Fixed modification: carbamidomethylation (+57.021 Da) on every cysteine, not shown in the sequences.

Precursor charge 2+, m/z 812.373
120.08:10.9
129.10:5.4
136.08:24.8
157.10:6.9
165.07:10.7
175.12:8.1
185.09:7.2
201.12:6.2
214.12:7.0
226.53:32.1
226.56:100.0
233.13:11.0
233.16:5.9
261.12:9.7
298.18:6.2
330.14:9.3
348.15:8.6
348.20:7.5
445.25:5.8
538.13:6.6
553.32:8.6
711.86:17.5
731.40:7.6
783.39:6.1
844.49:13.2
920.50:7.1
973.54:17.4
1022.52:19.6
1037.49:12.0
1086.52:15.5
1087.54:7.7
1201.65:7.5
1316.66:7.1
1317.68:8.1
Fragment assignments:
y1: 175.12
y6: 731.40
y7: 844.49
y8: 973.54
y10: 1201.65
y11: 1316.66
b4: 538.13
Peptide: M[Oxidation]CDDLELNEVLTR [very high, 99%]
PTMs: oxidation on M1; Elemental formula: C65H110N18O26S2; Calculated monoisotopic mass: 1622.7280 Da; Share of listed intensity explained: 15%; Backbone bonds with an ion: 7 of 12; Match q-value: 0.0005; From protein: ABC transporter domain-containing protein (FOMPIDRAFT_59048, S8FIS7); Precursor neutral mass: 1622.731 Da

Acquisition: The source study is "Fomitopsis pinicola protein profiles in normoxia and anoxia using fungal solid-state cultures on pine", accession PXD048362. The sample was obtained from Fomitopsis pinicola. enzyme=trypsin. The instrument was Orbitrap Exploris 480.